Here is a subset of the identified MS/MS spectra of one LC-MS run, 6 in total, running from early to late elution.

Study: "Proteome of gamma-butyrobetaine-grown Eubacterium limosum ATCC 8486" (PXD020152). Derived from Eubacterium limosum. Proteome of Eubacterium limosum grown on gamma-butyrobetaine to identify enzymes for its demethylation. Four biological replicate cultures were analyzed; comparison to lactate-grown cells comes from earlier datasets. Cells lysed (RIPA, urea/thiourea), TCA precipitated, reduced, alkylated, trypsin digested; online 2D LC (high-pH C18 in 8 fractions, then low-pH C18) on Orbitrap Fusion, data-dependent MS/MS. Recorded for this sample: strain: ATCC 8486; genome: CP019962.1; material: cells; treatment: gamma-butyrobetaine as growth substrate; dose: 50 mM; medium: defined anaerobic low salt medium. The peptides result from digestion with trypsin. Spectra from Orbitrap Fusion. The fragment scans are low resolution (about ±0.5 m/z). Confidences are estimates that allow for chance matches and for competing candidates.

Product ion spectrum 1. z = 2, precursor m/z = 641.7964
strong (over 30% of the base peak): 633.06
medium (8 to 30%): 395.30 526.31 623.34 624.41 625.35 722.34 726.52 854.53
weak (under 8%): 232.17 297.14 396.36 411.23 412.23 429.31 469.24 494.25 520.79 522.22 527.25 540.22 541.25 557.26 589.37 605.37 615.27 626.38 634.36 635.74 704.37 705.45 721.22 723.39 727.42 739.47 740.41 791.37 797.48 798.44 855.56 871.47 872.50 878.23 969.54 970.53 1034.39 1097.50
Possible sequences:
1) QGGADGATVMYGR (confident)
Error: +0.8 ppm
Matched intensity: 73%
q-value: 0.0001
Observed mass: 1281.578 Da
Identified fragments: 232.17 -> y2, 395.30 -> y3, 396.36 -> y3 iso1, 411.23 -> b5-H2O, 429.31 -> b5, 469.24 -> b6-NH3, 526.31 -> y4, 527.25 -> y4 iso1, 540.22 -> b7-NH3, 541.25 -> b7-NH3 iso1, 633.06 -> precursor-H2O^2, 726.52 -> y6, 727.42 -> y6 iso1, 740.41 -> b9-NH3, 797.48 -> y7, 798.44 -> y7 iso1, 854.53 -> y8, 855.56 -> y8 iso1, 871.47 -> b10-NH3, 872.50 -> b10-NH3 iso1, 969.54 -> y9, 970.53 -> y9 iso1, 1097.50 -> y11

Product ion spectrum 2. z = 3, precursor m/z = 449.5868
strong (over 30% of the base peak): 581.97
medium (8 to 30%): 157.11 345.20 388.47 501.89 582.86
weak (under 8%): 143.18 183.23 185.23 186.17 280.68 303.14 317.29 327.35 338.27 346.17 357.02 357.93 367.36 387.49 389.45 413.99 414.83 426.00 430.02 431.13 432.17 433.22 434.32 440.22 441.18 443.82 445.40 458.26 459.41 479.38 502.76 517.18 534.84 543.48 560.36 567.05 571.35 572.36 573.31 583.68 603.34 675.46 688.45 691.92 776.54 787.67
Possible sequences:
1) ALC(cam)LITDSGLKR (confident)
Error: -0.1 ppm
Matched intensity: 65%
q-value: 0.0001
Observed mass: 1345.739 Da
Identified fragments: 157.11 -> a2 or y1-H2O, 185.23 -> b2, 280.68 -> y5^2, 303.14 -> y2, 338.27 -> y6^2, 345.20 -> b3, 388.47 -> y10^3 or y7^2, 445.40 -> y8^2, 458.26 -> b4, 501.89 -> y9^2, 571.35 -> b5, 581.97 -> y10^2

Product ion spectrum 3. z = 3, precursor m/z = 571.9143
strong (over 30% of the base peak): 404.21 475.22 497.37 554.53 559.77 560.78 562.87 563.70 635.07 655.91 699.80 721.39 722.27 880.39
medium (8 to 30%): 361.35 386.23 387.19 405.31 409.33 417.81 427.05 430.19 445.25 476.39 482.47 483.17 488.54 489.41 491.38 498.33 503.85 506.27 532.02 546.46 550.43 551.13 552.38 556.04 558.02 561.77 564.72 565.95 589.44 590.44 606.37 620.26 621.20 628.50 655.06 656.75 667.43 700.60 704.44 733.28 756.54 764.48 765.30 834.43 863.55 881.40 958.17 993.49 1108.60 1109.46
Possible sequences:
1) DAENSSEFIDMAEQK (confident)
Error: +0.7 ppm
Matched intensity: 51%
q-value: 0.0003
Observed mass: 1712.721 Da
Identified fragments: 361.35 -> y6^2, 386.23 -> y3-H2O, 404.21 -> y3, 405.31 -> y3 iso1, 417.81 -> y7^2, 430.19 -> b4, 475.22 -> y4, 476.39 -> y4 iso1, 491.38 -> y8^2, 497.37 -> b9^2, 556.04 -> y9^2, 606.37 -> y5, 620.26 -> b11^2, 655.91 -> b12^2, 699.80 -> y12^2, 721.39 -> y6, 722.27 -> y6 iso1, 733.28 -> b7, 764.48 -> y13^2, 834.43 -> y7, 880.39 -> b8, 881.40 -> b8 iso1, 993.49 -> b9, 1108.60 -> b10, 1109.46 -> b10 iso1

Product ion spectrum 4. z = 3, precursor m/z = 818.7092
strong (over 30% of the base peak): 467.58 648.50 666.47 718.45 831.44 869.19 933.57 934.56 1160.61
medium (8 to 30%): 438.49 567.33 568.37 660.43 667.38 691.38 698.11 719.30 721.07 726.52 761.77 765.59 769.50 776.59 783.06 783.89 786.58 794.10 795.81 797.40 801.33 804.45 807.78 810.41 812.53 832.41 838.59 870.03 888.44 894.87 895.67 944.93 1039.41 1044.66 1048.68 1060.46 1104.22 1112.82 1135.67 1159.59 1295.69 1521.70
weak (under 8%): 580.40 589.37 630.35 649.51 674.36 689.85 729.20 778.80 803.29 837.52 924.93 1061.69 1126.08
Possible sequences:
1) TEFPNELGDGVC(cam)SDPAVVEAYGK (confident)
Error: +0.0 ppm
Matched intensity: 64%
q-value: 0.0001
Observed mass: 2453.106 Da
Identified fragments: 467.58 -> y9^2, 567.33 -> y5, 580.40 -> b11^2, 589.37 -> b5, 648.50 -> y12^2, 660.43 -> b12^2, 666.47 -> y6, 667.38 -> y6 iso1, 698.11 -> y13^2, 718.45 -> b6, 719.30 -> b6 iso1, 726.52 -> y14^2, 765.59 -> y7, 812.53 -> y16^2, 831.44 -> b7, 832.41 -> b7 iso1, 869.19 -> y17^2, 888.44 -> b8, 894.87 -> b17^2, 933.57 -> y9, 934.56 -> y9 iso1, 1039.41 -> y20^2, 1044.66 -> b20^2, 1048.68 -> y10, 1060.46 -> b10, 1112.82 -> y21^2, 1126.08 -> b21^2, 1135.67 -> y11, 1159.59 -> b11, 1295.69 -> y12, 1521.70 -> b14

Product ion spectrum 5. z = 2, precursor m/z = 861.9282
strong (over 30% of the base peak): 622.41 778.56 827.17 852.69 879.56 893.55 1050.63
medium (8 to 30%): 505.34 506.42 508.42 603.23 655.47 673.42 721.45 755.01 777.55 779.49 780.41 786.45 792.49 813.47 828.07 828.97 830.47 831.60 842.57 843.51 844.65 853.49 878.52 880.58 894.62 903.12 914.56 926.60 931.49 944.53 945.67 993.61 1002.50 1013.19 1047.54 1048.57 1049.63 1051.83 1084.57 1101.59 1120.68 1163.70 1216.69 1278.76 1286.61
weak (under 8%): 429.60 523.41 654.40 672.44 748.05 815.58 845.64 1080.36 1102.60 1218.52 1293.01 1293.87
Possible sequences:
1) DINMENITAVNAYVR (confident)
Error: +0.7 ppm
Matched intensity: 30%
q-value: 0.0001
Observed mass: 1721.842 Da
Identified fragments: 508.42 -> y4, 603.23 -> b5, 622.41 -> y5, 721.45 -> y6, 748.05 -> y13^2, 792.49 -> y7, 813.47 -> b7-NH3, 830.47 -> b7, 831.60 -> b7 iso1, 852.69 -> precursor-H2O^2, 893.55 -> y8, 894.62 -> y8 iso1, 931.49 -> b8, 1002.50 -> b9, 1084.57 -> b10-NH3, 1101.59 -> b10, 1120.68 -> y10, 1286.61 -> b12

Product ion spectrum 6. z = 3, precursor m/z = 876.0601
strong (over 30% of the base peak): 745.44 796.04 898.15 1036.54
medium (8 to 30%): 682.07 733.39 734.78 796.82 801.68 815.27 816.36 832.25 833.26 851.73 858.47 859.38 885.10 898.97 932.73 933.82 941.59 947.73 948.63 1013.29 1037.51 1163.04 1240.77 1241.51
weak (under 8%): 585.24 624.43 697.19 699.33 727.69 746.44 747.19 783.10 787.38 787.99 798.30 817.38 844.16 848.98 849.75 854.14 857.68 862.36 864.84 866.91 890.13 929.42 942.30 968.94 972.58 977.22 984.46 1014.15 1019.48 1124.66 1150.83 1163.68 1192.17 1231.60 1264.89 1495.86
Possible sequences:
1) DENNEMVGFDIDM(ox)GNAIAEELGVK (fairly confident)
Error: +0.4 ppm
Matched intensity: 63%
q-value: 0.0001
Observed mass: 2625.158 Da
Identified fragments: 585.24 -> b5-NH3, 624.43 -> y12^2, 682.07 -> y13^2, 733.39 -> b6, 745.44 -> y7, 746.44 -> y7 iso1, 796.04 -> y15^2, 815.27 -> b7-NH3, 816.36 -> b7-NH3 iso1, 832.25 -> b7, 833.26 -> b7 iso1, 858.47 -> y8, 859.38 -> y8 iso1, 885.10 -> b16^2, 898.15 -> y17^2, 929.42 -> y9, 941.59 -> b17^2, 947.73 -> y18^2, 1013.29 -> y19^2, 1019.48 -> b9-NH3, 1036.54 -> b9, 1037.51 -> b9 iso1, 1240.77 -> b23^2